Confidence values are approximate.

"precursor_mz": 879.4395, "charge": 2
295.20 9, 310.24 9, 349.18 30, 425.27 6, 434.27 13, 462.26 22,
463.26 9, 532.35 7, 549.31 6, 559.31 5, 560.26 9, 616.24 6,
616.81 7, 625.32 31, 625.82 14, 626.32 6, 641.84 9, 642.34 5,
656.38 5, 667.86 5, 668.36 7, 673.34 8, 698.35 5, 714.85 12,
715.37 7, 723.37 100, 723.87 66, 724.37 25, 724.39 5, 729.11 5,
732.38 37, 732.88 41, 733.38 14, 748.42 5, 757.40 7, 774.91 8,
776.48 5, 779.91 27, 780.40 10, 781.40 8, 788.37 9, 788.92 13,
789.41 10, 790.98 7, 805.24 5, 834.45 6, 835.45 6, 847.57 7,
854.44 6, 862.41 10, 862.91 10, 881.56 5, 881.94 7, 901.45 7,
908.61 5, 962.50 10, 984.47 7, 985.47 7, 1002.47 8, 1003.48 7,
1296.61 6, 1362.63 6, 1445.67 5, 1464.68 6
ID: YGQLPKFQDGDLTLY (confident, 99%)
Calculated mass: 1756.8672 Da; Error: -1.6 ppm; Share of listed intensity explained: 38%; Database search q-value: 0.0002; Protein match: Glutathione S-transferase P (GSTP1, P09211); Species: Homo sapiens; Observed mass: 1756.864 Da
Ion assignments: 295.20 [y2], 349.18 [b3], 434.27 [a4], 462.26 [b4], 463.26 [b4 iso1], 559.31 [b5], 625.32 [b11²⁺], 723.37 [b13-H2O²⁺], 732.38 [b13²⁺], 788.92 [b14²⁺ or y14-H2O²⁺], 834.45 [b7], 962.50 [b8], 1296.61 [y11], 1362.63 [b12], 1445.67 [b13-H2O]

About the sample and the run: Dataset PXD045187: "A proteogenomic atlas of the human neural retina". Species sampled: Homo sapiens. Sample conditions: material: neural retina; clinical group: healthy (no visual impairment). The protease used was chymotrypsin. MS instrument: timsTOF Pro 2. Low-resolution MS/MS; allow 0.5 m/z on fragment masses.